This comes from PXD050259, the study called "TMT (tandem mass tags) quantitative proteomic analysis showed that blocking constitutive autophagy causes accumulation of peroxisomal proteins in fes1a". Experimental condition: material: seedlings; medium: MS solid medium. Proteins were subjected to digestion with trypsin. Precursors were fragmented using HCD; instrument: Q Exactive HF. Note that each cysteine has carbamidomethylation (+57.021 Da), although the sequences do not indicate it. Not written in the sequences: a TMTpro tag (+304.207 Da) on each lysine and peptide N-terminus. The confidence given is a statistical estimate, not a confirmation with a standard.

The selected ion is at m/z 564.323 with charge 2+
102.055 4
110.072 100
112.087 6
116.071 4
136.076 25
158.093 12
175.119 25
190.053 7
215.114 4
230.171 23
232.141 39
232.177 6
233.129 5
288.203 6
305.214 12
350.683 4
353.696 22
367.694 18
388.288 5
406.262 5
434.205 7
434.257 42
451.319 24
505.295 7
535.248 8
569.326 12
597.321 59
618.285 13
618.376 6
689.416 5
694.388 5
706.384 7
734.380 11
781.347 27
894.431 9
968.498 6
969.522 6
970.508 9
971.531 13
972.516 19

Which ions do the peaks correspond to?
175.119 y1 | 694.388 y6 | 434.257 b1 | 505.295 b2 | 618.376 b3 | 689.416 b4 | 158.093 y1-NH3 | 406.262 a1 | 102.055 Imm-E | 112.087 Imm-R-NH3 | 136.076 Imm-Y | 305.214 tag ion

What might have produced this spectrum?
EAIATYR
Confidence in the match: 98%
Alternatives: none in contention

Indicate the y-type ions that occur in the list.
y1 and y6.

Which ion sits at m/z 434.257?
The ion at m/z 434.257 is b1, corresponding to the first residue (E), charge 1+.